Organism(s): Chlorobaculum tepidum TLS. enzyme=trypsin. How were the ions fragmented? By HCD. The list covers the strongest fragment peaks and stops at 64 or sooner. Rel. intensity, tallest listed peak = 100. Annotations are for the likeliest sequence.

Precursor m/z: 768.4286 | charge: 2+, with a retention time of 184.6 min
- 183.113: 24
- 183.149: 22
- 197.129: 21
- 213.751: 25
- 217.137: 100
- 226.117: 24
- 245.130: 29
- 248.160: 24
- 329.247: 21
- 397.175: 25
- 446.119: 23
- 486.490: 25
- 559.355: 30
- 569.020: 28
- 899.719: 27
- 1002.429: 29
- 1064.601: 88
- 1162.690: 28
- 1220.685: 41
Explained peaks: 248.16 = y2 +TK | 1064.60 = y10 | 1220.69 = y12 +GV | 245.13 = b2 +ML | 217.14 = a2
Rank 1: MLAGVGGELFSLLTK, probability 90%
Elemental formula: C70H118N16O20S | Precursor mass error: -0.2 ppm | Matched intensity: 44% | Bonds covered: 4 of 14 | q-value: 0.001 | Source protein: Dihydroflavonol 4-reductase family (CT1931, Q8KB60) | Taxon: Chlorobaculum tepidum | Stretches of unproven order: M1-L2, G4-V5, G6-L13, T14-K15